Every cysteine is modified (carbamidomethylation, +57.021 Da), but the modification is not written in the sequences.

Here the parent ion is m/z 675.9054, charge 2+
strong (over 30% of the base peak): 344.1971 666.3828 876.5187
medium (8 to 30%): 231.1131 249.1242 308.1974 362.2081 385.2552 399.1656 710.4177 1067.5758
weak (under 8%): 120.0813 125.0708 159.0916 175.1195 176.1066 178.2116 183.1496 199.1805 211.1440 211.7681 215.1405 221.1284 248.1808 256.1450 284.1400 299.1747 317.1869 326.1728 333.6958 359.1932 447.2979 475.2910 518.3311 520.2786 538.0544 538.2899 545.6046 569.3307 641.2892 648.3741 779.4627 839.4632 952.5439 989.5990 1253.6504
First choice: FTLIPIPPLPDK
Probability: 0.99
Next best: none in contention
Modified residues: none
Molecular formula: C67H107N13O16
Calculated mass: 1349.7959 Da
Precursor mass error: +0.3 ppm
Share of listed intensity explained: 71%
Bonds covered: 7 of 11
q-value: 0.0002
Observed mass: 1349.796 Da
Order not fixed by the main ion series: F1-T2, P8-L9, P10-K12
Peaks accounted for:
- y6, 666.3828
- y8, 876.5187
- b3-H2O, 344.1971
- b2-H2O, 231.1131
- b3, 362.2081
- int PIP, 308.1974
- b2, 249.1242
- y3, 359.1932
- y9, 989.5990
- a4, 447.2979
- int IP, 211.1440
- int IP-CO, 183.1496
- y6++, 333.6958
- a2, 221.1284
- y6-H2O, 648.3741
- int PIPPL, 518.3311
- int PPLPD, 520.2786
- imm F, 120.0813
- y7, 779.4627
- y5, 569.3307
- b4, 475.2910
- int LPD, 326.1728
- int TL, 215.1405

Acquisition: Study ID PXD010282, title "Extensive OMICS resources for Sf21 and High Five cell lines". The study's record names Spodoptera frugiperda and Trichoplusia ni. Sample details: strain: High Five; material: cells; extract: tryptic peptides, high pH reversed-phase prefractionated; method: MaxQuant Andromeda peak list, HCD FTMS. Protease for the digest: trypsin. Multiply charged fragments may be listed at their singly charged m/z, since the data were charge-deconvoluted.